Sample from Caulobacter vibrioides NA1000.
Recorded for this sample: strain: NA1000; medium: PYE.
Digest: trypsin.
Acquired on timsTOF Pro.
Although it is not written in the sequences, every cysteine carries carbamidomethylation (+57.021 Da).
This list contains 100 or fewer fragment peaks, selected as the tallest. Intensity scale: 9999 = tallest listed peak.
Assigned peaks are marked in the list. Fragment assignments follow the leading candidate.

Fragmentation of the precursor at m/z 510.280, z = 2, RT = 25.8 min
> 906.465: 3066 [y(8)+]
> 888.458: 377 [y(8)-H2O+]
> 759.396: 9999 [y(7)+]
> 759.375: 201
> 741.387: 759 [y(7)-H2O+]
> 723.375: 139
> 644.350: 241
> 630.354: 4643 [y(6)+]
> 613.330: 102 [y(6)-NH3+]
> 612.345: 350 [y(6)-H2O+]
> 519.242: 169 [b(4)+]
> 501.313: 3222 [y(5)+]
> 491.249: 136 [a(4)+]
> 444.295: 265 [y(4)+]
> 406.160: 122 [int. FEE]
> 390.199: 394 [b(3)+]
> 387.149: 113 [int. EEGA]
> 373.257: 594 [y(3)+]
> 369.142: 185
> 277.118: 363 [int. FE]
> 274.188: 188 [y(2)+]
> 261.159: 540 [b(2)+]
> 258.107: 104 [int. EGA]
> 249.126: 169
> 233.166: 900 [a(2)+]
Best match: LFEEGAVVR (prob. 99%)
Modified residues: none
Monoisotopic mass: 1018.5447 Da
Share of listed intensity explained: 97%
Bond coverage: 7 of 8
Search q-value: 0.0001
Source protein: Periplasmic multidrug efflux lipoprotein (CCNA_00851, A0A0H3C5Q7)
Organism: Caulobacter vibrioides
Precursor neutral mass: 1018.545 Da
Order not fixed by the main ion series: V8-R9